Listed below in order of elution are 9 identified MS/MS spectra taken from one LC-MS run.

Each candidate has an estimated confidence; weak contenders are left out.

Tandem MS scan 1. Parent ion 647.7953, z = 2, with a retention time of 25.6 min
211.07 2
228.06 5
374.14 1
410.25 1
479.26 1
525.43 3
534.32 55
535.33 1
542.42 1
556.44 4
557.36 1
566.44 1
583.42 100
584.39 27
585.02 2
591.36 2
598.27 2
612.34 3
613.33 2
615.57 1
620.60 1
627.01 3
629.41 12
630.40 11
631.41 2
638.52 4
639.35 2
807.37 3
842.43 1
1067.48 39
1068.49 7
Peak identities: 807.37 y7 | 1067.48 y9 +PY | 534.32 y9^2+ | 228.06 b2 +VQ | 525.43 y9-H2O^2+ | 1068.49 y9 iso1
Peptide: VQPYSENGMNR
Conf.: very likely, 90%
Theoretical neutral mass: 1293.5772 Da | Precursor mass error: -0.9 ppm | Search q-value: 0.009 | Observed mass: 1293.576 Da | Stretches of unproven order: V1-Q2, P3-Y4, S5-R11

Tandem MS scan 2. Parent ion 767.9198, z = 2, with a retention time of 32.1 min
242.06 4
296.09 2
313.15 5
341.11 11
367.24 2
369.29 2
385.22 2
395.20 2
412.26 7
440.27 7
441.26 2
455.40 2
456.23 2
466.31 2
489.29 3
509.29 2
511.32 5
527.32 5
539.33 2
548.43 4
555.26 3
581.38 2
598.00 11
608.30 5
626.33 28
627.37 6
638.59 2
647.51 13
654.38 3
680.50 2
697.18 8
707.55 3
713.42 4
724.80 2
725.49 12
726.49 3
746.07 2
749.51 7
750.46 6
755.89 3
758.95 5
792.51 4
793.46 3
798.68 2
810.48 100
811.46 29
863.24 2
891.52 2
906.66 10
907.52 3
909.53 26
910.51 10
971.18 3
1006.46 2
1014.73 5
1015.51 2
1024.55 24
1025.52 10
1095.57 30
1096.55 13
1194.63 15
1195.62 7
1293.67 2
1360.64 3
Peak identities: 489.29 y4 | 713.42 y6 +SH | 810.48 y7 +P | 1024.55 y9 +DV | 1095.57 y10 +A | 548.43 y10^2+ | 1194.63 y11 +V | 598.00 y11^2+ | 1293.67 y12 +V | 647.51 y12^2+ | 242.06 b3 +AAV | 341.11 b4 +V | 440.27 b5 +V | 511.32 b6 +A | 725.49 b8 +DV | 1360.64 b14 | 792.51 y7-H2O | 707.55 b8-H2O | 313.15 a4 | 412.26 a5 | 626.33 y5 or b7 | 909.53 y8 or b10 | 758.95 p-H2O^2+ | 441.26 b5 iso1 | 726.49 b8 iso1 | 811.46 y7 iso1 | 1025.52 y9 iso1 | 1096.55 y10 iso1 | 1195.62 y11 iso1
Peptide: AAVVVADVPSHTNVR
Conf.: near certain, 99%
Theoretical neutral mass: 1533.8263 Da | Precursor mass error: -0.8 ppm | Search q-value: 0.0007 | Observed mass: 1533.825 Da | Stretches of unproven order: A1-V3, D7-V8, S10-H11, T12-V14

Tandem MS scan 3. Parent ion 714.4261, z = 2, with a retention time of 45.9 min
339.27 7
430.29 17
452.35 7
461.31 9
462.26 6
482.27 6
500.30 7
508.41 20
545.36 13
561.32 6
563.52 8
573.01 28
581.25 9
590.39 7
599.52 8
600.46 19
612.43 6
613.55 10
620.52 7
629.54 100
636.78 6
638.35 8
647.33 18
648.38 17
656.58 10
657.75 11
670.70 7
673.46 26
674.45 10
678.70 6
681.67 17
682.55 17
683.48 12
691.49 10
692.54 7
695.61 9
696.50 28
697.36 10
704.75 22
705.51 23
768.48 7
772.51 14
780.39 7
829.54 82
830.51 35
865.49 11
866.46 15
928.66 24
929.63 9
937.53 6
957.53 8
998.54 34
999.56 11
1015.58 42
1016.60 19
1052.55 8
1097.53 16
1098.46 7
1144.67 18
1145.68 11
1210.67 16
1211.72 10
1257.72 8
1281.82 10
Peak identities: 430.29 y4 | 545.36 y5 +D | 673.46 y6 +K | 772.51 y7 +V | 829.54 y8 +G | 928.66 y9 +V | 1015.58 y10 +S | 508.41 y10^2+ | 1144.67 y11 +E | 573.01 y11^2+ | 1257.72 y12 +L | 629.54 y12^2+ | 500.30 b5 | 998.54 b10 | 1097.53 b11 +V | 1210.67 b12 +I | 1281.82 b13 +A | 620.52 y12-H2O^2+ | 482.27 b5-H2O | 581.25 b6-H2O | 638.35 b7-H2O | 865.49 b9-H2O | 866.46 b9-NH3 | 705.51 p-H2O^2+ | 674.45 y6 iso1 | 830.51 y8 iso1 | 929.63 y9 iso1 | 999.56 b10 iso1 | 1016.60 y10 iso1 | 1098.46 b11 iso1 | 1145.68 y11 iso1 | 1211.72 b12 iso1
Peptide: AVLESVGVKDVIAK
Conf.: near certain, 99%
Theoretical neutral mass: 1426.8395 Da | Precursor mass error: -1.3 ppm | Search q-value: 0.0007 | Observed mass: 1426.838 Da | Stretches of unproven order: A1-V2

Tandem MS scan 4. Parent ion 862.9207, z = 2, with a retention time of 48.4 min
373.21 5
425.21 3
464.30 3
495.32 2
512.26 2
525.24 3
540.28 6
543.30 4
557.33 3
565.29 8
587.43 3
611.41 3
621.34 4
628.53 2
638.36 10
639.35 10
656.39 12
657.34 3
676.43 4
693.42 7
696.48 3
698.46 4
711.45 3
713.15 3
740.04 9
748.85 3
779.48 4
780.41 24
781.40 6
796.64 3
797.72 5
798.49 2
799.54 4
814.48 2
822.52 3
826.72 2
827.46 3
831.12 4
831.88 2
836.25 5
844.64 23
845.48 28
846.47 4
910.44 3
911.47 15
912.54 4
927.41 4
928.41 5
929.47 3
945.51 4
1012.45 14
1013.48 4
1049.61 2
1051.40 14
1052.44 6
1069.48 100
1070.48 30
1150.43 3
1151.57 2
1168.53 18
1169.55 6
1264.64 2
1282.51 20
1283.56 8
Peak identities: 464.30 y4 | 565.29 y5 +T | 693.42 y6 +Q | 780.41 y7 +S | 911.47 y8 +M | 1012.45 y9 +T | 1069.48 y10 +G | 1168.53 y11 +V | 1282.51 y12 +N | 748.85 y14^2+ +TL | 557.33 b5 | 656.39 b6 +V | 814.48 b8 +GT | 945.51 b9 +M | 1051.40 y10-H2O | 1264.64 y12-H2O | 740.04 y14-H2O^2+ | 425.21 b4-H2O | 540.28 b5-NH3 | 638.36 b6-H2O | 696.48 b7-NH3 | 927.41 b9-H2O | 928.41 b9-NH3 | 657.34 b6 iso1 | 781.40 y7 iso1 | 912.54 y8 iso1 | 929.47 b9-NH3 iso1 | 1013.48 y9 iso1 | 1070.48 y10 iso1 | 1169.55 y11 iso1 | 1283.56 y12 iso1
Peptide: LDTLNVGTMSQTDTTK
Conf.: near certain, 99%
Theoretical neutral mass: 1723.8298 Da | Precursor mass error: -1.7 ppm | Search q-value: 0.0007 | Observed mass: 1723.827 Da | Stretches of unproven order: L1-D2, T3-L4, D13-K16

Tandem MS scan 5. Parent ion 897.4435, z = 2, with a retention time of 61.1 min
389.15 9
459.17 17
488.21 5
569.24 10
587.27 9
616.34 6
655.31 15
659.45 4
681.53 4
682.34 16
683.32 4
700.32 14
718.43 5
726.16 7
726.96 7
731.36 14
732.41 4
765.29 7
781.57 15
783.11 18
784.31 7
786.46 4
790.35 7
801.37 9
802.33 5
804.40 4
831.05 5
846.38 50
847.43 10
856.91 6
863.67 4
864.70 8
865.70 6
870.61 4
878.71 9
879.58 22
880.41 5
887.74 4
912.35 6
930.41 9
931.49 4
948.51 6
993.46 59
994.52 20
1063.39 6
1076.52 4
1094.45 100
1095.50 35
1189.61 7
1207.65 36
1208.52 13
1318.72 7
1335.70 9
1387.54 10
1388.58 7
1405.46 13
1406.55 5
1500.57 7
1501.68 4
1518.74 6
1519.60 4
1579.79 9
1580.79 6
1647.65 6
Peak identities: 389.15 y3 +IEK | 616.34 y5 +QV | 731.36 y6 +D | 846.38 y7 +D | 993.46 y8 +F | 1094.45 y9 +T | 1207.65 y10 +L | 1335.70 y11 +Q | 1579.79 y13 +DE | 790.35 y13^2+ | 459.17 b4 | 587.27 b5 +Q | 700.32 b6 +L | 801.37 b7 +T | 948.51 b8 +F | 1063.39 b9 +D | 1518.74 b13 | 1647.65 b14 +E | 1076.52 y9-H2O | 1189.61 y10-H2O | 781.57 y13-H2O^2+ | 569.24 b5-H2O | 682.34 b6-H2O | 930.41 b8-H2O | 1387.54 b12-H2O | 732.41 y6 iso1 | 802.33 b7 iso1 | 847.43 y7 iso1 | 994.52 y8 iso1 | 1095.50 y9 iso1 | 1208.52 y10 iso1 | 1519.60 b13 iso1 | 1580.79 y13 iso1
Peptide: TIDEQLTFDDQVIEK
Conf.: near certain, 99%
Theoretical neutral mass: 1792.8731 Da | Precursor mass error: -0.3 ppm | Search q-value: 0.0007 | Observed mass: 1792.872 Da | Stretches of unproven order: T1-I2, D3-E4, Q11-V12

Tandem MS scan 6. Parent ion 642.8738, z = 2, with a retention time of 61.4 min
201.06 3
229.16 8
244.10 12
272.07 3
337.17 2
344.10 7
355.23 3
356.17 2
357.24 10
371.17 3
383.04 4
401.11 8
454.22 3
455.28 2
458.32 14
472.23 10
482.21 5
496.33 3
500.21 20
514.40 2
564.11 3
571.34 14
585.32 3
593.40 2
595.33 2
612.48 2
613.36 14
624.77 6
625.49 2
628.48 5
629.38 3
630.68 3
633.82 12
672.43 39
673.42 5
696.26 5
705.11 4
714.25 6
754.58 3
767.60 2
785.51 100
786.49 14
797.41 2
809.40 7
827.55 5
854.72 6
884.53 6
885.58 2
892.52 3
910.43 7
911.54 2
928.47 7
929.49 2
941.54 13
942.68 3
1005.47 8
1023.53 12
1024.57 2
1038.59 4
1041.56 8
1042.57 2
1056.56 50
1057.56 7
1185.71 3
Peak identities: 244.10 y2 +PK | 357.24 y3 +L | 458.32 y4 +T | 571.34 y5 +I | 672.43 y6 +T | 785.51 y7 +L | 884.53 y8 +V | 941.54 y9 +G | 1056.56 y10 +D | 229.16 b2 +DI | 344.10 b3 +D | 401.11 b4 +G | 500.21 b5 +V | 613.36 b6 +L | 714.25 b7 +T | 827.55 b8 +I | 928.47 b9 +T | 1041.56 b10 +L | 1038.59 y10-H2O | 383.04 b4-H2O | 482.21 b5-H2O | 595.33 b6-H2O | 696.26 b7-H2O | 809.40 b8-H2O | 910.43 b9-H2O | 1023.53 b10-H2O | 201.06 a2 | 472.23 a5 | 633.82 p-H2O^2+ | 673.42 y6 iso1 | 786.49 y7 iso1 | 885.58 y8 iso1 | 911.54 b9-H2O iso1 | 929.49 b9 iso1 | 942.68 y9 iso1 | 1024.57 b10-H2O iso1 | 1042.57 b10 iso1 | 1057.56 y10 iso1
Peptide: DIDGVLTITLPK
Conf.: near certain, 99%
Theoretical neutral mass: 1283.7337 Da | Precursor mass error: -0.5 ppm | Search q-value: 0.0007 | Observed mass: 1283.733 Da | Stretches of unproven order: D1-I2, P11-K12

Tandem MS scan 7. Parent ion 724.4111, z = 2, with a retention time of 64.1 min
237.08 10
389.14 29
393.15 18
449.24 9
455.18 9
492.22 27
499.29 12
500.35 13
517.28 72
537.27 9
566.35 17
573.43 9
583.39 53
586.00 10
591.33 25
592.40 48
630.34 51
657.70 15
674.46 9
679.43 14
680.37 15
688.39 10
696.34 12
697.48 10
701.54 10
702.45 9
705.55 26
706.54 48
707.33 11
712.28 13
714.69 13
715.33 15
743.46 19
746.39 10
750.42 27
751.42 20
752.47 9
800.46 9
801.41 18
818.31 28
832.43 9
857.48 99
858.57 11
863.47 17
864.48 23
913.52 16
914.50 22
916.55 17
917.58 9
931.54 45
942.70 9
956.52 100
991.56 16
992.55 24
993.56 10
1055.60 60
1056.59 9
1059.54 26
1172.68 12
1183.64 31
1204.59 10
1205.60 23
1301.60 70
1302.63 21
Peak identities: 389.14 y3 +LEK | 517.28 y4 +Q | 630.34 y5 +L | 743.46 y6 +L | 857.48 y7 +N | 956.52 y8 +V | 1055.60 y9 +V | 1183.64 y10 +Q | 592.40 y10^2+ | 393.15 b3 +TYQ | 492.22 b4 +V | 591.33 b5 +V | 818.31 b7 +NL | 931.54 b8 +L | 1059.54 b9 +Q | 1172.68 b10 +L | 1301.60 b11 +E | 499.29 y4-H2O | 583.39 y10-H2O^2+ | 688.39 b6-NH3 | 800.46 b7-H2O | 801.41 b7-NH3 | 913.52 b8-H2O | 914.50 b8-NH3 | 237.08 a2 | 715.33 p-H2O^2+ | 858.57 y7 iso1 | 1056.59 y9 iso1 | 1302.63 b11 iso1
Peptide: TYQVVNLLQLEK
Conf.: near certain, 99%
Theoretical neutral mass: 1446.8082 Da | Precursor mass error: -0.4 ppm | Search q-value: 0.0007 | Observed mass: 1446.808 Da | Stretches of unproven order: T1-Y2

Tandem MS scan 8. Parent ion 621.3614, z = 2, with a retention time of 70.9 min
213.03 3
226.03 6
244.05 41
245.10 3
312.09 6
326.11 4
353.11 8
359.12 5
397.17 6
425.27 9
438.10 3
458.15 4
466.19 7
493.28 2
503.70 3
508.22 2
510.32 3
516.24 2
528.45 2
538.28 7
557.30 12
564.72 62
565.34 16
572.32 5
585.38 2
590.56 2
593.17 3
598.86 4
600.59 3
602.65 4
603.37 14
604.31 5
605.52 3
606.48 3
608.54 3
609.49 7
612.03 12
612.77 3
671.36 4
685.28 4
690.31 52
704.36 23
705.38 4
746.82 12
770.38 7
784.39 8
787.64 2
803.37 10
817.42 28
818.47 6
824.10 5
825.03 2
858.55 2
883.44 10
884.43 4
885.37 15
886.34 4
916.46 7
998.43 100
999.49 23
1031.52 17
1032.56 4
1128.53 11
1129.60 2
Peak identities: 244.05 y2 +PK | 359.12 y3 +D | 458.15 y4 +V | 557.30 y5 +V | 704.36 y6 +F | 353.11 y6^2+ | 817.42 y7 +L | 916.46 y8 +V | 1031.52 y9 +D | 516.24 y9^2+ | 1128.53 y10 +P | 564.72 y10^2+ | 326.11 b3 +IPD | 425.27 b4 +V | 538.28 b5 +L | 685.28 b6 +F | 784.39 b7 +V | 883.44 b8 +V | 998.43 b9 +D | 226.03 y2-H2O | 397.17 a4 | 705.38 y6 iso1 | 818.47 y7 iso1 | 884.43 b8 iso1 | 999.49 b9 iso1 | 1032.56 y9 iso1 | 1129.60 y10 iso1
Peptide: IPDVLFVVDPK
Conf.: near certain, 99%
Theoretical neutral mass: 1240.7067 Da | Precursor mass error: +1.2 ppm | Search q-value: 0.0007 | Observed mass: 1240.708 Da | Stretches of unproven order: P10-K11

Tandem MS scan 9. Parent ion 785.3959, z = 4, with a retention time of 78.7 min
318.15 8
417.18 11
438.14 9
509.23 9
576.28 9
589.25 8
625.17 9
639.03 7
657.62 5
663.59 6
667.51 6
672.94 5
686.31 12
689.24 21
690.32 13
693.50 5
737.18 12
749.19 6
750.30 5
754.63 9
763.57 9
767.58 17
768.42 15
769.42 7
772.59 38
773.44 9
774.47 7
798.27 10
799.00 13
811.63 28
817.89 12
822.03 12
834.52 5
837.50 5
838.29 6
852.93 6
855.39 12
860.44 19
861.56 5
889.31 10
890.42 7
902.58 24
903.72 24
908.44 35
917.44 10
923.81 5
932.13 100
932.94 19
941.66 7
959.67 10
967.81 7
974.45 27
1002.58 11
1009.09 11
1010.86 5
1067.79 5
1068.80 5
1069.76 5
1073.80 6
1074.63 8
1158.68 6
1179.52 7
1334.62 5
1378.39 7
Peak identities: 576.28 y5 | 689.24 y6 +I | 889.31 y8 +TV | 1002.58 y9 +L | 1158.68 y11 +GV | 672.94 y13^2+ +GE | 772.59 y15^2+ +AQ | 822.03 y16^2+ +V | 932.13 y18^2+ +GY | 1067.79 y21^2+ +DGV | 318.15 b3 +AFV | 417.18 b4 +V | 798.27 b16^2+ | 763.57 y15-H2O^2+ | 917.44 b19-H2O^2+ or b9-NH3 | 890.42 y8 iso1
Peptide: AFVVPGFTDADGVGYVAQGEGVLTVIENGEK
Conf.: very likely, 90%
Theoretical neutral mass: 3137.5557 Da | Precursor mass error: -0.4 ppm | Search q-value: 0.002 | Observed mass: 3137.554 Da | Stretches of unproven order: A1-V3, P5-A10, D11-V13, G14-Y15, A17-Q18, G19-E20, G21-V22, T24-V25, E27-K31

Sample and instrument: The protein sample was treated with trypsin for digestion. The mass spectrometer used was LTQ Orbitrap Velos, with CID as the fragmentation method. Fragment masses are of low resolution, good to about 0.5 m/z.